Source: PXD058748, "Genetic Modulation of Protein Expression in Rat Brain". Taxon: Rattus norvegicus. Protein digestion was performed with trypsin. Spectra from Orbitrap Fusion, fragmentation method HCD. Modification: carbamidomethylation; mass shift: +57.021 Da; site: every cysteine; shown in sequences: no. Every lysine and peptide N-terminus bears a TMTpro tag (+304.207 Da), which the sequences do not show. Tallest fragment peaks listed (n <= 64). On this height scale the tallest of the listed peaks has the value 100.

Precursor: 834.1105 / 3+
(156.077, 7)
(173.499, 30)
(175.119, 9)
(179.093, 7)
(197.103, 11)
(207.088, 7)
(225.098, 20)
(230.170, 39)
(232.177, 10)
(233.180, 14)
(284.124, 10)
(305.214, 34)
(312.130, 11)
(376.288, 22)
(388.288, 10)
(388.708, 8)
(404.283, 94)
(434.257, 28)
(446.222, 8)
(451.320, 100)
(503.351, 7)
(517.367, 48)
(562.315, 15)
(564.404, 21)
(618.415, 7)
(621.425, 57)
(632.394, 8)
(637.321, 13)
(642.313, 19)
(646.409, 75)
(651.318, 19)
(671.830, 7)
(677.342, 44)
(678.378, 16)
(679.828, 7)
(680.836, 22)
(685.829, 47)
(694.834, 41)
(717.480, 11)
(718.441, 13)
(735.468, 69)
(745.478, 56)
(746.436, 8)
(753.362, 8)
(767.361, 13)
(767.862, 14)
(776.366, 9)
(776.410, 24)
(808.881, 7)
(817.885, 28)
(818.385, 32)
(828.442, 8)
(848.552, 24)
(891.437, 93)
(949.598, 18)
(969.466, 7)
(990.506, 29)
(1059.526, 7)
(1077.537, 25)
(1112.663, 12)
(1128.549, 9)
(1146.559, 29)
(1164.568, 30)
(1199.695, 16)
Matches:
* EQDVDVSSHSYTINGLK, 0.99
Elemental formula: C96[13C]14H176N24[15N]4O37; Theoretical neutral mass: 2499.3102 Da; Precursor mass error: -0.2 ppm; Cleavages seen: 16 of 16; Source protein: Neogenin (Neo1, P97603); Position in protein: 553-569; Species: Rattus norvegicus; Precursor neutral mass: 2499.310 Da; Order not shown by the fragments: none
Peak annotations: internal-SH-CO (197.103), internal-SH-H2O (207.088), internal-SH (225.098), intact tag (305.214), internal-SSH (312.130), b1 (434.257), y1 (451.320), b2 (562.315), y2 (564.404), y3 (621.425), b9-H2O++ (642.313), b9++ (651.318), b3 (677.342), b10-H2O++ (685.829), b10++ (694.834), y4-NH3 (718.441), y4 (735.468), b11-H2O++ (767.361), b11-H2O++ isotope (767.862), b11++ (776.366), b4 (776.410), b12-H2O++ (817.885), b12-H2O++ isotope (818.385), parent-NH3+++ (828.442), y5 (848.552), b5 (891.437), y6 (949.598), b6 (990.506), b7-H2O (1059.526), b7 (1077.537), y7 (1112.663), b8-H2O (1146.559), b8 (1164.568), y8 (1199.695)